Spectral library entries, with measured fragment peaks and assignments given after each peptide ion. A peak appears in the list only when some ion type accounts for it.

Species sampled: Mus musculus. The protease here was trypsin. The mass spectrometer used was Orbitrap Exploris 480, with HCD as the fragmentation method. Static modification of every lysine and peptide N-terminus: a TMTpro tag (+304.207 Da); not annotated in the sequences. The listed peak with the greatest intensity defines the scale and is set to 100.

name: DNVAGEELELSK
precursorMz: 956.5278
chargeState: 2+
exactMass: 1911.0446
productMz: [305.213, 316.112, 420.239, 451.318, 506.287, 534.282, 538.350, 605.355, 633.350, 651.433, 676.392, 704.387, 761.410, 780.476, 862.456, 890.451, 893.558, 991.496, 1019.492, 1020.495, 1022.600, 1023.603, 1132.577, 1151.644, 1152.646, 1208.665, 1244.601, 1245.601, 1261.618, 1279.702, 1374.699]
int: [45, 7, 90, 66, 17, 100, 95, 66, 97, 67, 9, 68, 17, 35, 12, 44, 27, 13, 56, 68, 18, 21, 30, 8, 9, 26, 7, 8, 44, 17, 14]
ion: ["tag ion", "int. GEE", "b1", "y1", "a2", "b2", "y2", "a3", "b3", "y3", "a4", "b4", "b5", "y4", "a6", "b6", "y5", "a7", "b7", "b7 13C", "y6", "y6 13C", "b8", "y7", "y7 13C", "y8", "b9-NH3", "b9-NH3 13C", "b9", "y9", "b10"]
Match confidence: 99%

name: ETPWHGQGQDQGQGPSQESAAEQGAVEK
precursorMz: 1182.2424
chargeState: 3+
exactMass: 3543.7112
productMz: [434.255, 442.190, 451.318, 506.762, 507.260, 535.302, 562.349, 570.789, 580.360, 614.345, 679.427, 720.842, 750.465, 790.439, 807.486, 818.433, 877.408, 927.497, 928.501, 935.542, 955.490, 1012.513, 1064.582, 1126.515, 1135.623, 1136.628, 1140.572, 1206.660, 1275.682, 1293.693, 1325.652, 1422.733, 1440.676]
int: [52, 10, 71, 12, 13, 76, 18, 21, 100, 10, 63, 23, 23, 33, 72, 74, 13, 22, 25, 44, 64, 19, 40, 10, 32, 39, 19, 17, 10, 37, 18, 18, 20]
ion: ["b1", "int. PSQE", "y1", "b6++", "b6++ 13C", "b2", "y2-H2O", "b7++", "y2", "b3-H2O", "y3", "b10++", "y4", "a4", "y5", "b4", "b13++", "a5", "a5 13C", "y6", "b5", "b6", "y7", "b18++", "y8", "y8 13C", "b7", "y9", "y10-H2O", "y10", "b9", "y11", "b10"]
Match confidence: 99%